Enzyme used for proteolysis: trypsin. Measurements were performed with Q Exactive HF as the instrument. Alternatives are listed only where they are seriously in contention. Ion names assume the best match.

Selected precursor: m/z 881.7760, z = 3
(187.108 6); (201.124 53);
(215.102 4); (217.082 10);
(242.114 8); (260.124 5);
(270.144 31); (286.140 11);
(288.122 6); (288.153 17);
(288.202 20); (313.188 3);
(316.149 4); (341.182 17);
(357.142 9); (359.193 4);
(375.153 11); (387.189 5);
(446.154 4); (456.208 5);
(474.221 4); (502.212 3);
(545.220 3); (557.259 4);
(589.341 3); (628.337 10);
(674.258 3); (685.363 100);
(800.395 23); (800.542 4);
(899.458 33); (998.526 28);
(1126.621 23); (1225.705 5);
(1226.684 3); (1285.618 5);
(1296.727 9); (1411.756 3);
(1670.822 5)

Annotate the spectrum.
685.363 -> y7; 201.124 -> b2; 899.458 -> y9; 270.144 -> b3-H2O; 998.526 -> y10; 1126.621 -> y11; 800.395 -> y8; 288.202 -> y2; 288.153 -> b3; 341.182 -> b4-H2O; 375.153 -> internal SATD; 286.140 -> internal DVA; 628.337 -> y6; 217.082 -> internal TD; 1296.727 -> y13; 242.114 -> internal SAT-H2O; 187.108 -> internal DV-CO; 387.189 -> internal ATDV; 1670.822 -> y17; 260.124 -> internal SAT; 359.193 -> b4; 316.149 -> internal TDV; 557.259 -> b6-H2O; 215.102 -> internal DV; 1411.756 -> y14

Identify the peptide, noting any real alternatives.
SLSATDVADLSGDDAVKVVDGPGGEIR
Estimated confidence: confident